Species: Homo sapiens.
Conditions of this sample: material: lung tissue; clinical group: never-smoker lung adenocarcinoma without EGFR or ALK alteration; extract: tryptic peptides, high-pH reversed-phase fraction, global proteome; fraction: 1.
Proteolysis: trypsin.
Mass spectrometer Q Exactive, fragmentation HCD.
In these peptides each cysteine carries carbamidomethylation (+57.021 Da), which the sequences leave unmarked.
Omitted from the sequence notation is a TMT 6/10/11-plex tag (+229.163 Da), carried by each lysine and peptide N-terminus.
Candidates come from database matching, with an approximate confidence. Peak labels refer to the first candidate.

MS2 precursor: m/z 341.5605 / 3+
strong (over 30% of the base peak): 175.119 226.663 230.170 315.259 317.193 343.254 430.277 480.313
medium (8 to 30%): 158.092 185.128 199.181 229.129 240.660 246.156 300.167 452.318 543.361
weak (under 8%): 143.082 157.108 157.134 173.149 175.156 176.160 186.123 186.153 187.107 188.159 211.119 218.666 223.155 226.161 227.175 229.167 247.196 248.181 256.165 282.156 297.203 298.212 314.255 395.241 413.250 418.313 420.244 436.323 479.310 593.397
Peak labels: 143.082 (internal AA), 157.108 (y(1)-H2O), 157.134 (internal LA-CO), 158.092 (y(1)-NH3), 175.119 (y(1)), 185.128 (internal LA), 199.181 (internal LL-CO), 227.175 (internal LL), 229.129 (y(2)-NH3), 230.170 (tag ion), 240.660 (b(2)(2+)), 246.156 (y(2)), 256.165 (internal LAA), 297.203 (b(3)(2+)), 298.212 (internal LLA), 300.167 (y(3)-NH3), 315.259 (a(1)), 317.193 (y(3)), 343.254 (b(1)), 413.250 (y(4)-NH3), 430.277 (y(4)), 452.318 (a(2)), 480.313 (b(2)), 543.361 (y(5)), 593.397 (b(3))
Candidate sequences:
1. IHLLAAR [0.99]
Precursor mass error: -0.3 ppm; Share of listed intensity explained: 86%; Bonds covered: 6 of 6; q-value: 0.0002; Protein: Extended synaptotagmin-1 (ESYT1, Q9BSJ8); Order not shown by the fragments: none